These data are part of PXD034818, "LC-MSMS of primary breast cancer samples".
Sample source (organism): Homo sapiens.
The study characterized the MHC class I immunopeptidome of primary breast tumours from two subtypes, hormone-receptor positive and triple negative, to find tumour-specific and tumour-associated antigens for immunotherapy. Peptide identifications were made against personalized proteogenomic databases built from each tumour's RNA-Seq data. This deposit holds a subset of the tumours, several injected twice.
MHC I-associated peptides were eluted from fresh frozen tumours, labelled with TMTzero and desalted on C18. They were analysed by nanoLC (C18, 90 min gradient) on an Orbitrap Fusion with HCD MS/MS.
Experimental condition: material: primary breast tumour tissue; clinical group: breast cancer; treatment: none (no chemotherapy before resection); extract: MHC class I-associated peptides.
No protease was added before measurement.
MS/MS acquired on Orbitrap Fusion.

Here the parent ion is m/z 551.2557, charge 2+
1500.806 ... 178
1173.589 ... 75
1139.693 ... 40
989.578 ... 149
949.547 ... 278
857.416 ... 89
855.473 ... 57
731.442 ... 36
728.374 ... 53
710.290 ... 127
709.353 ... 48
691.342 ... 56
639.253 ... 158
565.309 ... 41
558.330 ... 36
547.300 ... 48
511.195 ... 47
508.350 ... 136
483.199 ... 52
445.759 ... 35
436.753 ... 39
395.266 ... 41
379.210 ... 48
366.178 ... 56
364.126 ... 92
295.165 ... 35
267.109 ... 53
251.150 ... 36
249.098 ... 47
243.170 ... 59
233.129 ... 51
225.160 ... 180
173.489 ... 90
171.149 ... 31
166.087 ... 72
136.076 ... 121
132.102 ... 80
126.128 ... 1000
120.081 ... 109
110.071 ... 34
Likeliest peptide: [Gln->pyro-Glu]-QHDFQAPYL (confident)
Mods: cyclisation to pyroglutamate on the N-terminus
Formula: C52H68N12O15
Monoisotopic mass: 1100.4927 Da
Error: +3.8 ppm
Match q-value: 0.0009
Organism: Homo sapiens
Marked peaks:
132.102,y1
295.165,y2
249.098,b2
364.126,b3
511.195,b4
639.253,b5
710.290,b6
483.199,a4
110.071,imm. H
120.081,imm. F
136.076,imm. Y
Looks chimeric with: IHQSVYELI, 2+, precursor 551.30. Ions: b2 251.150, b3 379.210, b5 565.309, b6 728.374, b7 857.416